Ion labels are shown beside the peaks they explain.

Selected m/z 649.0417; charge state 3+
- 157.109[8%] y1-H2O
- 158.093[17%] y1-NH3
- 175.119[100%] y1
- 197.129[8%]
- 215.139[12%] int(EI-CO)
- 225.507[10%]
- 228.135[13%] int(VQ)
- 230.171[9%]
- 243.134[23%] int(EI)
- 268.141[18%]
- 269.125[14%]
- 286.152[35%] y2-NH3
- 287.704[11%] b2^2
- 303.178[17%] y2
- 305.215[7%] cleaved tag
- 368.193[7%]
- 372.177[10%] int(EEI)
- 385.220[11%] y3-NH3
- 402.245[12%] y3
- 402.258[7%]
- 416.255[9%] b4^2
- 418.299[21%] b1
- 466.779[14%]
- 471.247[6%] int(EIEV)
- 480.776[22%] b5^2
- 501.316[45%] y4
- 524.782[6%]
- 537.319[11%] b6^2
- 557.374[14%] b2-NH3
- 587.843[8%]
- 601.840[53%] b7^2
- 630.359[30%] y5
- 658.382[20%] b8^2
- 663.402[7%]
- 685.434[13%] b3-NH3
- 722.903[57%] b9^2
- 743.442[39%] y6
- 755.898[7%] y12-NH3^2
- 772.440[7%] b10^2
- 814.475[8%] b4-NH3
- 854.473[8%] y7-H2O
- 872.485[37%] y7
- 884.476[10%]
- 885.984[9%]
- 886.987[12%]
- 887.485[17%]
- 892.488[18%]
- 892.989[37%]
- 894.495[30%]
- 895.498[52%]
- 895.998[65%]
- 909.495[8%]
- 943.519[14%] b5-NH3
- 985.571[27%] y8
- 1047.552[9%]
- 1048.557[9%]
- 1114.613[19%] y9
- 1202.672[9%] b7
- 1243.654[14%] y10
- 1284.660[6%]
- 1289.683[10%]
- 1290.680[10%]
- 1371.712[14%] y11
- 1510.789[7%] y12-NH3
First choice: (tmtpro)-IRQEEIEIEVVQR
Assignment confidence: confident
Modified residues: a TMTpro tag on the N-terminus
Mass error: +3.5 ppm
Bond coverage: 12 of 12
Measured neutral mass: 1944.103 Da

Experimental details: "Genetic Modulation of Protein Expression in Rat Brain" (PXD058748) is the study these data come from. The origin of the sample is Rattus norvegicus. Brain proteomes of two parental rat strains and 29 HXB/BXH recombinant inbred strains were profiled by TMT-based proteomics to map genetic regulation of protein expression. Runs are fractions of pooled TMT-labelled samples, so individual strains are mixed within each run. The sample: material: whole brain. Proteins were cut into peptides with trypsin. Acquired on Orbitrap Fusion with HCD.